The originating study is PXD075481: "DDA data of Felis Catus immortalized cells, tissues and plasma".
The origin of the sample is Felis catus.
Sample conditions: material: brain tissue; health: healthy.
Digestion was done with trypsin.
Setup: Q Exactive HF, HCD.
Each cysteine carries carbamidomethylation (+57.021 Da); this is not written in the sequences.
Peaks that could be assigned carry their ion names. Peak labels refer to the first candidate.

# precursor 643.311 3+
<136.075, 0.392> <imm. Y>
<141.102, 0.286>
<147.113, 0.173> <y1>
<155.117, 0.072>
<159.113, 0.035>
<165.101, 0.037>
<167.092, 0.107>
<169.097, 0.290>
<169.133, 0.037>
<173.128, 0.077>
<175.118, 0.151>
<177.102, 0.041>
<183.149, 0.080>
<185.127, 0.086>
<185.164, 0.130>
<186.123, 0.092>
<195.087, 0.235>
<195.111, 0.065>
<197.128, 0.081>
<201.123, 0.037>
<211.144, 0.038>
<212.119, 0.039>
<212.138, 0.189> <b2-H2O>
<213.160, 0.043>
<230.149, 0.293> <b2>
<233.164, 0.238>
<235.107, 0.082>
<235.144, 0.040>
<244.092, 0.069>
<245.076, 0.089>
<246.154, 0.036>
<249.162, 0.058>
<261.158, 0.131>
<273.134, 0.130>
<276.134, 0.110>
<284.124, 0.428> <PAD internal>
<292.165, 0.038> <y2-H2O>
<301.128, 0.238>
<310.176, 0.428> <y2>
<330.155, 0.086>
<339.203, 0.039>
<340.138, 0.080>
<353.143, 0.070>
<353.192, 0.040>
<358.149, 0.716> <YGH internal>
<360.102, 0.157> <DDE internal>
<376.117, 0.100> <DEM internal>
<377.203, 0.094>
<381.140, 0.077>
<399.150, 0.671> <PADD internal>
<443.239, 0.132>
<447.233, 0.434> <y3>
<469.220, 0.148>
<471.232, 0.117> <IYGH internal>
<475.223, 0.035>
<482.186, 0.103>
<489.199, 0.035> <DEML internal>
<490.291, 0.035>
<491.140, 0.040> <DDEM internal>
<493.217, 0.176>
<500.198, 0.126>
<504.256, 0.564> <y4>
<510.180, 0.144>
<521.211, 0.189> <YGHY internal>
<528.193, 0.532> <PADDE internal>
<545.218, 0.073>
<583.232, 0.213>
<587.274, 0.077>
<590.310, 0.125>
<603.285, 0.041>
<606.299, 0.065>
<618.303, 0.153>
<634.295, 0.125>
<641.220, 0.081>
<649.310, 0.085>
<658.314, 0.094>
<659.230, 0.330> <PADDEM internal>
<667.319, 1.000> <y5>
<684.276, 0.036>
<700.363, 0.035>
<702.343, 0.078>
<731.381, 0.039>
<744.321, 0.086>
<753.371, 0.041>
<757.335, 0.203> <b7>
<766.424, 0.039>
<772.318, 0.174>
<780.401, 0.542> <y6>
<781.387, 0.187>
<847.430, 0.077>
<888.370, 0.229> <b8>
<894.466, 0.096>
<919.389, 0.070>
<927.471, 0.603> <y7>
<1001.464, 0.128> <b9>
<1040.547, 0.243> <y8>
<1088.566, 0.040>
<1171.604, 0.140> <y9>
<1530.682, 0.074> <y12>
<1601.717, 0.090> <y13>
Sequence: TKPADDEMLFIYGHYK
Posterior probability: 99%
Calculated mass: 1926.9186 Da; Cleavages seen: 12 of 15; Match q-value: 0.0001; Protein: Acyl-CoA-binding protein (REEP5, A0ABI7WN12); Position in protein: 108-123; Neutral mass: 1926.911 Da; Order taken from the database: T1-K2, D5-E7